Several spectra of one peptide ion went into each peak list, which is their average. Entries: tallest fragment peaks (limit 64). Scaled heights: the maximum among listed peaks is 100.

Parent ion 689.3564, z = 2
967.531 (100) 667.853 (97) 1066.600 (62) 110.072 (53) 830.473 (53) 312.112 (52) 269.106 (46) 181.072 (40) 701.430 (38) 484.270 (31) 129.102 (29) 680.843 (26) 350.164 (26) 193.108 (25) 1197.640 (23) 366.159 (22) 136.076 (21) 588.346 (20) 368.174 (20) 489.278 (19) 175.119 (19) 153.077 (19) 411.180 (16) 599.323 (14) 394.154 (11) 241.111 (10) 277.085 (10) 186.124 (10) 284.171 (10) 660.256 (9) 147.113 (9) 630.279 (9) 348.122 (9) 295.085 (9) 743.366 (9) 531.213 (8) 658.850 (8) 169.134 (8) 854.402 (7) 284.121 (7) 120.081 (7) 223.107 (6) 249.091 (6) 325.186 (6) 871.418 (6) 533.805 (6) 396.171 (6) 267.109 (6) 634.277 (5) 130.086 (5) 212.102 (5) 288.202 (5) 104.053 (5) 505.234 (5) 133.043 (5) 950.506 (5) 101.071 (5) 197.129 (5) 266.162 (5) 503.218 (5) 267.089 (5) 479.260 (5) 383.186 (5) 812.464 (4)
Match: (+43.01)-HMVHELVSNLR - 0.99
Elemental formula: C58H96N20O17S; Calculated mass: 1376.6983 Da; Share of listed intensity explained: 58%; Bonds covered: 9 of 10; Source protein: Triosephosphate isomerase (tpiA, P0A858); Order taken from the database: S8-N9
Peak identities: 104.053 = Imm-M, 110.072 = Imm-H, 153.077 = a1, 175.119 = y1, 181.072 = b1, 267.109 = internal-HE, 284.121 = a2, 288.202 = y2, 312.112 = b2, 368.174 = internal-MVH, 383.186 = a3, 411.180 = b3, 479.260 = internal-VHEL, 484.270 = y8^2, 489.278 = y4, 533.805 = y9^2, 588.346 = y5, 599.323 = y10^2, 680.843 = prec-17^2, 701.430 = y6, 812.464 = y7-18, 830.473 = y7, 871.418 = b7-18, 950.506 = y8-17, 967.531 = y8, 1066.600 = y9, 1197.640 = y10

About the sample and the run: The sample under study is from Escherichia coli. Precursors were fragmented using HCD.